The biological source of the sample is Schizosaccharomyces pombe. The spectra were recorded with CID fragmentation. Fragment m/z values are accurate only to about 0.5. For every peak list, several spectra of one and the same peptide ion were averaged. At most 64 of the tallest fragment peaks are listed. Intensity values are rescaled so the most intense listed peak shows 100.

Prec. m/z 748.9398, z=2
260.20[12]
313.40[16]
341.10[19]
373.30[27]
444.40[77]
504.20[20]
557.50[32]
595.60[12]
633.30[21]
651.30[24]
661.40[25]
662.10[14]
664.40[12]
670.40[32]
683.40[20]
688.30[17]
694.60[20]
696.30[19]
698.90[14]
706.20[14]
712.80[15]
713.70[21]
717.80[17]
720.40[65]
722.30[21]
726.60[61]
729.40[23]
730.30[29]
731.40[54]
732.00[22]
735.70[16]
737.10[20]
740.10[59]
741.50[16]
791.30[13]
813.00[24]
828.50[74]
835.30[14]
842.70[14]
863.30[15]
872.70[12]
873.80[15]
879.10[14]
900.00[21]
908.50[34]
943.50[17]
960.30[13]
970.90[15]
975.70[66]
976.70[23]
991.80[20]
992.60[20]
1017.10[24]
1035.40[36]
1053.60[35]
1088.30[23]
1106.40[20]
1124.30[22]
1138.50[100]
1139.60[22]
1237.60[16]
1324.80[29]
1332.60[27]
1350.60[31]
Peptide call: TASVYFSALLALIK 99%
Formula: C72H117N15O19
Calculated monoisotopic mass: 1495.8650 Da
Explained intensity: 42%
Bonds covered: 10 of 13
Protein match: Uncharacterized protein C1105.01 (SPBC1105.01, Q9Y824)
Residues: 47-60
Order taken from the database: T1-A2, S3-V4
Annotation: 373.30 (y3); 444.40 (y4); 557.50 (y5); 670.40 (y6); 741.50 (y7); 828.50 (y8); 975.70 (y9); 1138.50 (y10); 1324.80 (y12); 1053.60 (b10); 1350.60 (b13); 341.10 (b4-H2O); 504.20 (b5-H2O); 651.30 (b6-H2O); 260.20 (y2 or b3); 1237.60 (b12 or y11); 740.10 (precursor-H2O²⁺); 976.70 (y9 M+1); 1139.60 (y10 M+1)